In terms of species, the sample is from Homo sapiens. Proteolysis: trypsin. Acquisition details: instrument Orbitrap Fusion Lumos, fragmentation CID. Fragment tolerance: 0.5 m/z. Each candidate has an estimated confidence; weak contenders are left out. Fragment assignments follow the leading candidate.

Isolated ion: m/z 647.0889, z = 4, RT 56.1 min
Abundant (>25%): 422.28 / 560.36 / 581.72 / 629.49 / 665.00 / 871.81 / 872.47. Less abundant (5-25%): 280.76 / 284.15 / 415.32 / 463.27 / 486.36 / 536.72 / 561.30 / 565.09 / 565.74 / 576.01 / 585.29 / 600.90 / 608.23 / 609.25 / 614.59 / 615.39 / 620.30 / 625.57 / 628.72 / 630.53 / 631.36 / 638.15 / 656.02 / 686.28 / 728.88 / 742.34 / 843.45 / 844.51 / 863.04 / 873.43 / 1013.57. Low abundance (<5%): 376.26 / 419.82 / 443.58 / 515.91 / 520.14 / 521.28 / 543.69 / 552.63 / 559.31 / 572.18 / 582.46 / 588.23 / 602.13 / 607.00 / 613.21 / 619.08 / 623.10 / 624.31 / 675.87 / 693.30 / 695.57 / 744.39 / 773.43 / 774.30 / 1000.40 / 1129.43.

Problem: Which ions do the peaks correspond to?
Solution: 376.26 is y1+ +K[TMT6plex]; 463.27 is y2+ +S; 560.36 is y3+ +P; 280.76 is y3++; 843.45 is y6+ +PGE; 422.28 is y6++; 728.88 is y10++; 486.36 is y10+++; 615.39 is y13+++ +EEE; 613.21 is b5+; 742.34 is b6+ +E; 1000.40 is b8+ +EE; 1129.43 is b9+ +E; 629.49 is b10++ +Q; 693.30 is b12++ +AG; 871.81 is b13++ +K[TMT6plex]; 1013.57 is b16++ +PGE; 863.04 is b13-H2O++; 585.29 is a5+; 665.00 is b11++ or y9++; 561.30 is y3+ isotope; 844.51 is y6+ isotope

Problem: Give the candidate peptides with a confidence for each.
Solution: ILEQEEEEEQAGK[TMT6plex]PGEPSK[TMT6plex], high

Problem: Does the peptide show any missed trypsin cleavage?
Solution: No missed sites.

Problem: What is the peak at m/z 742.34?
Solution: m/z 742.34 is b6+: the first 6 residues (ILEQEE), charge 1+.

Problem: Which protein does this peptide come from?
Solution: Serrate RNA effector molecule homolog (SRRT, Q9BXP5), residues 267 to 285.